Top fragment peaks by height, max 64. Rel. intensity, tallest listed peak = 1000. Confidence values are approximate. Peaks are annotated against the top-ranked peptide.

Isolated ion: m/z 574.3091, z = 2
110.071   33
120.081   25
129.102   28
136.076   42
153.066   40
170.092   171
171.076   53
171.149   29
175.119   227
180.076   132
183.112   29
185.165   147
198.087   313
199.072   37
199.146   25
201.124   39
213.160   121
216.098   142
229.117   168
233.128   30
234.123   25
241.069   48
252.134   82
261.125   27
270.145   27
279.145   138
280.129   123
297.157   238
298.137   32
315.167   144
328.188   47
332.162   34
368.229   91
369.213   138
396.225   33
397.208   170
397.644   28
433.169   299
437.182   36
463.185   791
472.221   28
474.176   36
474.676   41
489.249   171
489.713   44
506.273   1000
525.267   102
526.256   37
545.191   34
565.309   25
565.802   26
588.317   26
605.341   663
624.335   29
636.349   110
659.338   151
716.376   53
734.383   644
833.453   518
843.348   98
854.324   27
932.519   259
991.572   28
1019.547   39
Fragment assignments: y4 (506.273); y5 (605.341); y6 (734.383); y7 (833.453); b2-18 (198.087); y8 (932.519); b3-18 (297.157); y1 (175.119); y4-17 (489.249); b4-17 (397.208); internal-VE (229.117); b3 (315.167); b2 (216.098); b5-18 (525.267); y6-18 (716.376); internal-VVE (328.188); imm. Y (136.076); internal-VE-28 (201.124); y9 (1019.547); b5-17 (526.256); b2-17 (199.072); internal-PYA (332.162); b4-18 (396.225); b3-17 (298.137); internal-PY-28 (233.128); b6-18 (624.335); internal-VV-28 (171.149); internal-PY (261.125); y5-17 (588.317); precursor-17(2+) (565.802); internal-VV (199.146); precursor-18(2+) (565.309)
Top hit: QSVVEVPYAR (very strong)
Formula: C51H82N14O16
Protein match: Protein canopy homolog 2 (CNPY2, Q9Y2B0)
Location: 64-73

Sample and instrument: Sampled organism(s): Homo sapiens. Fragmentation technique: HCD.